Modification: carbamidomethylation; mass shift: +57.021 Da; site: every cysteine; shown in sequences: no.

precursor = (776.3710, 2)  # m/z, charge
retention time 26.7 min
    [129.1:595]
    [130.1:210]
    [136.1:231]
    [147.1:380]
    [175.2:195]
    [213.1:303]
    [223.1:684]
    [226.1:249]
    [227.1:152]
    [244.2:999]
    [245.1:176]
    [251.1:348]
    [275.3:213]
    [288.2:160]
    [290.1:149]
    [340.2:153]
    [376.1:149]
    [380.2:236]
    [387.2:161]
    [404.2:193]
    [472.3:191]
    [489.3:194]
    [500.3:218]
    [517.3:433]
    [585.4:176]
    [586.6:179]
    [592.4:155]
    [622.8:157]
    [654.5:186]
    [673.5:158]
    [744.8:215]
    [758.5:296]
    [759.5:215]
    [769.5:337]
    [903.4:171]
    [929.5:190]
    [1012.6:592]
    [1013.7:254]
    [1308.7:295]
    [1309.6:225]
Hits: {"SYECPEISVKDPK": "99%"}
PTMs: only the fixed ones
Formula: C67H106N16O24S
Explained intensity: 53%
Protein match: ADAM10 endopeptidase (A0A913XV00)
Protein positions: 515-527
Measured neutral mass: 1550.727 Da
Marked peaks: y1-18 129.1, immonium Y 136.1, y1 147.1, a2 223.1, y2-18 226.1, y2 244.2, b2 251.1, b3 380.2, y5 or y10^2+ 586.6, y6 673.5, y7-17 769.5, y9 1012.6, y9 M+1 1013.7, b11 1308.7, b11 M+1 1309.6

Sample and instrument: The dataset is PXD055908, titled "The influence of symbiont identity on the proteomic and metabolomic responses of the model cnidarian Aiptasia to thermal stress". Sampled organism(s): Exaiptasia diaphana. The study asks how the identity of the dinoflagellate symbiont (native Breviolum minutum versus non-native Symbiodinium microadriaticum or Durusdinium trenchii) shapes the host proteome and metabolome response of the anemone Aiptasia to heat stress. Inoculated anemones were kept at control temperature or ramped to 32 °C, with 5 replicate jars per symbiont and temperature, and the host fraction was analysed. Sample details: material: host tissue fraction (symbionts removed). Digest: trypsin. Instrument used: Orbitrap Fusion Lumos. Fragmentation used: HCD. Low-resolution MS/MS; allow 0.5 m/z on fragment masses.